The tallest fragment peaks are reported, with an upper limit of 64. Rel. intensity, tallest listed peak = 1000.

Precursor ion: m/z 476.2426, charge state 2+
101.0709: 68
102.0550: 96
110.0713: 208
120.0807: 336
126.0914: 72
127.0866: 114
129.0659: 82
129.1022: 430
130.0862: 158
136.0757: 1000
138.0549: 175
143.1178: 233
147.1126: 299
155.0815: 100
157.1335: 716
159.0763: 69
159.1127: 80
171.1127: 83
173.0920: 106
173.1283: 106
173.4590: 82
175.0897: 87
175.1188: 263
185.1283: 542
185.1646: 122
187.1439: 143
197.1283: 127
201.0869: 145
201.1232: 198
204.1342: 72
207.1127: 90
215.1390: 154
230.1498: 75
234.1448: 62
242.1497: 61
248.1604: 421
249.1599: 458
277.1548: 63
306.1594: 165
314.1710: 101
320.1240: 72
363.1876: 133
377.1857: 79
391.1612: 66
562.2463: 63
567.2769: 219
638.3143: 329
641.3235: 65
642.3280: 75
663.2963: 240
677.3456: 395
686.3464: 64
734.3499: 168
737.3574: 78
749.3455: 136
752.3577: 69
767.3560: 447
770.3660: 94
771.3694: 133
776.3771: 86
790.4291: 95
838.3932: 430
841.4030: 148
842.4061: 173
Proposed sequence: IAEAGFDTK
Estimated confidence: 0.50
Other possibilities: LAEAGFDTK (confidence 0.50)
These differ only by I and L, which have the same mass.
Identified fragments (first sequence):
157.1335  a2
185.1283  b2
767.3560  y7
129.1022  y1-H2O
838.3932  y8
248.1604  y2
120.0807  immonium F
638.3143  y6
147.1126  y1
567.2769  y5
130.0862  y1-NH3
749.3455  y7-H2O
363.1876  y3
314.1710  b3
102.0550  immonium E
230.1498  y2-H2O
320.1240  GFD internal
391.1612  AGFD internal

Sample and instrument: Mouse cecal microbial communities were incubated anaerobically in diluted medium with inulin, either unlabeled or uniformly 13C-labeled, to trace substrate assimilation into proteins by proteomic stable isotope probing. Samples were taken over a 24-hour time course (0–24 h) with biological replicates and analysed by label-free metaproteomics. Digestion enzyme: trypsin. Instrument and fragmentation method: Orbitrap Fusion, HCD.